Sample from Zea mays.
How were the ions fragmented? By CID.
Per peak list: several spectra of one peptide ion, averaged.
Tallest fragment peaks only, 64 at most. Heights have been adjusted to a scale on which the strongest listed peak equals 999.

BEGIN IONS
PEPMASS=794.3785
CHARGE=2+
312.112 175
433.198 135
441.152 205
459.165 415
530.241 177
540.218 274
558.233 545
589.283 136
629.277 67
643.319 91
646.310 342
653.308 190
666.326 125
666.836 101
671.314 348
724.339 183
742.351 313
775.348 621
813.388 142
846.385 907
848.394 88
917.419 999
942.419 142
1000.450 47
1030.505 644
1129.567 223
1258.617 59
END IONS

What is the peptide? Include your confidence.
  EEAEVLAAEGGVEER	secure

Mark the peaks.
433.198 y3
589.283 y5
646.310 y6
775.348 y7
846.385 y8
917.419 y9
1030.505 y10
1129.567 y11
1258.617 y12
459.165 b4
558.233 b5
671.314 b6
742.351 b7
813.388 b8
629.277 y6-NH3
312.112 b3-H2O
441.152 b4-H2O
540.218 b5-H2O
653.308 b6-H2O
724.339 b7-H2O
530.241 a5
643.319 a6